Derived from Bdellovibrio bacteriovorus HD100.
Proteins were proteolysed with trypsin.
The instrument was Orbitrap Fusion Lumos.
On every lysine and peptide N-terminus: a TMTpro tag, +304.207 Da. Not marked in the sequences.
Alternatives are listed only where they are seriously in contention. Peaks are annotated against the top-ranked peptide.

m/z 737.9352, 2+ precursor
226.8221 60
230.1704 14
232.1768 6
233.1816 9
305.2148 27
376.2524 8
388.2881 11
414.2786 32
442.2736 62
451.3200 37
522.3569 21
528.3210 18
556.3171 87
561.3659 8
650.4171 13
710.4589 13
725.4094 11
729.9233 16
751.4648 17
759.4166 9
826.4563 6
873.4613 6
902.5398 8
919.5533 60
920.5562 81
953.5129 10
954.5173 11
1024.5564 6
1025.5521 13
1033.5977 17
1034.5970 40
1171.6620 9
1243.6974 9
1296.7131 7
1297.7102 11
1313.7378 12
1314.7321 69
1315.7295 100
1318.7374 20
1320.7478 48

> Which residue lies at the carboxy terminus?
Residue: lysine (K).

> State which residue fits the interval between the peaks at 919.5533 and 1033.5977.
That is a gap of 114.0444, so it matches asparagine (N) (residue mass 114.0429).

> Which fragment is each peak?
305.21: cleaved tag, 414.28: a1, 442.27: b1, 451.32: y1, 522.36: y2, 528.32: a2, 556.32: b2, 650.42: y3, 751.46: y4, 919.55: y6, 953.51: b6, 954.52: b6 M+1, 1024.56: b7, 1033.60: y7

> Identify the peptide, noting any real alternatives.
1) HNPATQAK (almost certain, 99%)

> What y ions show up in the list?
y1, y2, y3, y4, y6 and y7.

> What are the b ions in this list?
b1, b2, b6 and b7.

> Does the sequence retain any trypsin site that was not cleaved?
Zero missed sites.